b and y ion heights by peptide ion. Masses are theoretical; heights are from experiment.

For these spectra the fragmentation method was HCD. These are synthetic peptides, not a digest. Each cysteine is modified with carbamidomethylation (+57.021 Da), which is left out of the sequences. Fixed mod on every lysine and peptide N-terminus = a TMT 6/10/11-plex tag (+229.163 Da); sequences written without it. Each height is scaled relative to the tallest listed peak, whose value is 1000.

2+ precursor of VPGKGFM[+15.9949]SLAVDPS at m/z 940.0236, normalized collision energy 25
m/z = 1550.809, abundance = 12, assignment = y13
m/z = 887.502, abundance = 24, assignment = b13²⁺
m/z = 838.976, abundance = 1000, assignment = b12²⁺
m/z = 781.462, abundance = 262, assignment = b11²⁺
m/z = 775.908, abundance = 48, assignment = y13²⁺
m/z = 731.928, abundance = 143, assignment = b10²⁺
m/z = 696.410, abundance = 71, assignment = b9²⁺
m/z = 639.868, abundance = 12, assignment = b8²⁺
m/z = 329.239, abundance = 262, assignment = b1
m/z = 318.130, abundance = 36, assignment = y3
m/z = 203.103, abundance = 83, assignment = y2

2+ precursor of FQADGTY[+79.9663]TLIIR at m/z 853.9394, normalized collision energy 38
m/z = 1419.676, abundance = 50, assignment = b10
m/z = 1306.592, abundance = 130, assignment = b9
m/z = 1202.582, abundance = 100, assignment = y10
m/z = 1193.508, abundance = 80, assignment = b8
m/z = 1131.545, abundance = 100, assignment = y9
m/z = 1092.460, abundance = 70, assignment = b7
m/z = 1016.518, abundance = 700, assignment = y8
m/z = 858.448, abundance = 40, assignment = y6
m/z = 849.430, abundance = 140, assignment = b6
m/z = 748.383, abundance = 90, assignment = b5
m/z = 691.361, abundance = 810, assignment = b4
m/z = 615.419, abundance = 50, assignment = y5
m/z = 576.334, abundance = 180, assignment = b3
m/z = 514.371, abundance = 40, assignment = y4
m/z = 505.297, abundance = 470, assignment = b2
m/z = 401.287, abundance = 150, assignment = y3
m/z = 377.239, abundance = 710, assignment = b1
m/z = 288.203, abundance = 320, assignment = y2
m/z = 175.119, abundance = 1000, assignment = y1

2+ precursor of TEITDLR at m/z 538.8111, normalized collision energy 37
m/z = 902.503, abundance = 30, assignment = b6
m/z = 789.419, abundance = 610, assignment = b5
m/z = 746.404, abundance = 20, assignment = y6
m/z = 674.392, abundance = 50, assignment = b4
m/z = 617.362, abundance = 20, assignment = y5
m/z = 573.345, abundance = 70, assignment = b3
m/z = 460.260, abundance = 130, assignment = b2
m/z = 331.218, abundance = 40, assignment = b1
m/z = 288.203, abundance = 1000, assignment = y2
m/z = 175.119, abundance = 240, assignment = y1